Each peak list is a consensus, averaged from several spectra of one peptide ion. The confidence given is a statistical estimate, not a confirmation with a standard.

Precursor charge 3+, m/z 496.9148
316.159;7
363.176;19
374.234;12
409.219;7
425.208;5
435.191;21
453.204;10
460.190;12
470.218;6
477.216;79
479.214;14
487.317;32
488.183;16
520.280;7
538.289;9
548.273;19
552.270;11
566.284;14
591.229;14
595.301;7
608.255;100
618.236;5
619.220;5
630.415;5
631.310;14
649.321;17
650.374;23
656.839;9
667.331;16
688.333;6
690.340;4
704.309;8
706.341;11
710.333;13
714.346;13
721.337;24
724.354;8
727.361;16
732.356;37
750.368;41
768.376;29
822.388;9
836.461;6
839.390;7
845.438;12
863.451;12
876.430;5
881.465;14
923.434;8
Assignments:
y3: 363.176
a4: 425.208
b4-H2O: 435.191
b4: 453.204
y4-NH3: 460.190
y4: 477.216
a5: 538.289
b5-H2O: 548.273
b5: 566.284
y5-NH3: 591.229
y5: 608.255
b6-H2O: 649.321
b6: 667.331
y6-NH3: 704.309
y6: 721.337
b7-H2O: 750.368
b7: 768.376
y7: 822.388
b8-H2O: 863.451
b8: 881.465
y8: 923.434
Sequence: EVSHLTTLMNMGR 99%
Modified residues: none
Elemental formula: C61H105N19O20S2
Calculated mass: 1487.7225 Da
Order not shown by the fragments: E1-H4, M11-R13

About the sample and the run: Taxon: Zea mays. Fragmented by CID.